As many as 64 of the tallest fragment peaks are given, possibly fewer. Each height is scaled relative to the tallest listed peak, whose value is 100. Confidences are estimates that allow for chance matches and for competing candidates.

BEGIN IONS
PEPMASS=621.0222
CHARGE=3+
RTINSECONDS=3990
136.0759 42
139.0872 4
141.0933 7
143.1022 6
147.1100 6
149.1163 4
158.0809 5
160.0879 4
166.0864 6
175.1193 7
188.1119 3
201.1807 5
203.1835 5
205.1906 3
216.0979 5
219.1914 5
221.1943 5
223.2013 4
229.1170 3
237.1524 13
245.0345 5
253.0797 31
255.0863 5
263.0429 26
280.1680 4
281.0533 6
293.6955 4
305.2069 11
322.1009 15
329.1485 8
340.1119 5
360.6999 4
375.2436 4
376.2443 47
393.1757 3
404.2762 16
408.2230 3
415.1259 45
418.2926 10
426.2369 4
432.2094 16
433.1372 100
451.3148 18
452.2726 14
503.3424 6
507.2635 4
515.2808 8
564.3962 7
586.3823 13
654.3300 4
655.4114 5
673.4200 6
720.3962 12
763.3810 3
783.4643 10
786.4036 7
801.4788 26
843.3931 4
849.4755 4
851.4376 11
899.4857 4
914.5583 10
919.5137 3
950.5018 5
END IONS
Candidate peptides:
1. (itraq8)-LMNGMVAEFLK(itraq8) - highly likely
Monoisotopic mass: 1860.0463 Da | Share of listed intensity explained: 9% | Bonds covered: 6 of 10 | Measured neutral mass: 1860.045 Da
Assigned peaks: 451.31: y(1); 564.40: y(2); 418.29: b(1); 720.40: b(4); 851.44: b(5); 950.50: b(6)

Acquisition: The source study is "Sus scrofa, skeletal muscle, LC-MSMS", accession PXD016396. Organism(s): Sus scrofa domesticus. Experimental condition: run type: fraction series; strain: Duroc x Landrace x Large White crossbred; material: longissimus dorsi skeletal muscle; multiplexed diets: control (1.31% lysine), lysine deficiency (0.83% lysine), lysine rescue, pooled reference; fraction: 8. The digestion used trypsin. For these measurements the instrument was Orbitrap Fusion and fragmentation was done by HCD.